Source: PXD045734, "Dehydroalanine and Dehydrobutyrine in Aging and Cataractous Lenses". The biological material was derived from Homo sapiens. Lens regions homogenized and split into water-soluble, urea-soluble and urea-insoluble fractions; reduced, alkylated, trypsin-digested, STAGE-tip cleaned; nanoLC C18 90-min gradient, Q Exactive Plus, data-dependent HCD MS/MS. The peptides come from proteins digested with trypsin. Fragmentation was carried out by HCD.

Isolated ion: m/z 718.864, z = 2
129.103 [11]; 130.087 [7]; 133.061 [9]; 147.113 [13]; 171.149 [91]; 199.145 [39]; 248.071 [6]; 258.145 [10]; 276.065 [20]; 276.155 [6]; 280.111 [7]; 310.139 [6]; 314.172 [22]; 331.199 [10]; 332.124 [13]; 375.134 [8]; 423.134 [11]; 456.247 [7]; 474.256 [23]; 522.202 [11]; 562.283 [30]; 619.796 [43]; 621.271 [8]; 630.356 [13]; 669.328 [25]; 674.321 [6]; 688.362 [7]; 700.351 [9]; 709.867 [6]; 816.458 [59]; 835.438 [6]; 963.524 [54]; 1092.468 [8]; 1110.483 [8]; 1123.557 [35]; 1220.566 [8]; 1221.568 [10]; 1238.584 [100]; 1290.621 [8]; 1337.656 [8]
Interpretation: VVDC(cam)FVSRPTEK
Chance of being right: 99%
Other possibilities: nothing close
Elemental formula: C62H101N17O20S
Calculated mass: 1435.7129 Da
Intensity explained: 88%
Cleavages seen: 9 of 11
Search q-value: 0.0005
Measured neutral mass: 1435.713 Da
Fragment matches: 129.103 = y(1)-18 | 130.087 = y(1)-17 | 147.113 = y(1) | 171.149 = a(2) | 199.145 = b(2) | 248.071 = internal DC(cam)-28 | 258.145 = y(2)-18 | 276.065 = internal DC(cam) | 276.155 = y(2) | 314.172 = b(3) | 375.134 = internal VDC(cam) | 423.134 = internal DC(cam)F | 456.247 = y(4)-18 | 474.256 = y(4) | 522.202 = internal VDC(cam)F | 562.283 = y(9)^2+ | 619.796 = y(10)^2+ | 621.271 = b(5) | 630.356 = y(5) | 669.328 = y(11)^2+ | 816.458 = y(7) | 963.524 = y(8) | 1123.557 = y(9) | 1220.566 = y(10)-18 | 1221.568 = y(10)-17 | 1238.584 = y(10) | 1290.621 = b(11) | 1337.656 = y(11)